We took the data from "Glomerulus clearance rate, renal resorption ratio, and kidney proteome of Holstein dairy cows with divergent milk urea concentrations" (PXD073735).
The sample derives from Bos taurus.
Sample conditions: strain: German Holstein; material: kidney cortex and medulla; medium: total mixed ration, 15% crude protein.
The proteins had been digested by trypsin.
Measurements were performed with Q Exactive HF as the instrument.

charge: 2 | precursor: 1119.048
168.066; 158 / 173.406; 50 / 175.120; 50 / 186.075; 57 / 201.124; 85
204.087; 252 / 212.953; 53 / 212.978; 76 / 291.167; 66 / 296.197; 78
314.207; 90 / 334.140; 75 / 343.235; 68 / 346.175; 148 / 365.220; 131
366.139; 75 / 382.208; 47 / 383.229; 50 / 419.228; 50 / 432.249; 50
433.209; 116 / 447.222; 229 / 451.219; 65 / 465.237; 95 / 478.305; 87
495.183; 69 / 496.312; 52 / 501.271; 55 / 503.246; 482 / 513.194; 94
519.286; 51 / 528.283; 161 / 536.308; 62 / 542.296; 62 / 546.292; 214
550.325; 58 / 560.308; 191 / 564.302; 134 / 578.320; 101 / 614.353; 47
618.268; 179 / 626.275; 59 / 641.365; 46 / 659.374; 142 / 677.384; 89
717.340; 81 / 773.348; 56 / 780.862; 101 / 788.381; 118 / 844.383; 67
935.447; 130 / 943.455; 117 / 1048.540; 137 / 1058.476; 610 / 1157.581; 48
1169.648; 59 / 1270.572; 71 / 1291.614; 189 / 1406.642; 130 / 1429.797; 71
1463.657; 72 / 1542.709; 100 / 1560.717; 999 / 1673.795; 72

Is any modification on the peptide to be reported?
Yes. To report: deamidation on N9.

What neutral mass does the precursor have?
Evaluating 2 × (m/z − 1.00728) gives 2236.081 Da.

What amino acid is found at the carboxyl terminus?
Lysine, i.e. K.

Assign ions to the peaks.
y16 1560.717 | y5 503.246 | ADIF internal 447.222 | b5-18 546.292 | y13 1291.614 | y6 618.268 | b3-18 346.175 | b6-18 659.374 | y10 1048.540 | b5 564.302 | y9 935.447 | y14 1406.642 | y8 788.381 | b4-18 433.209 | y16^2 780.862 | y16-18 1542.709 | TYSL internal 465.237 | PGN(deam)GAD internal 513.194 | SLL internal 314.207 | b6 677.384 | b2 201.124 | y7 717.340 | SLL-18 internal 296.197 | y17 1673.795 | y15 1463.657 | y3 291.167 | b4 451.219 | a5 536.308

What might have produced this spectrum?
1) VTYSLLPGN(deam)GADIFAVDPDSGK (high, 99%)

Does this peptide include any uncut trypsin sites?
Zero.

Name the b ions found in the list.
b2, b4, b5 and b6.

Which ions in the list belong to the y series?
y3, y5, y6, y7, y8, y9, y10, y13, y14, y15, y16 and y17.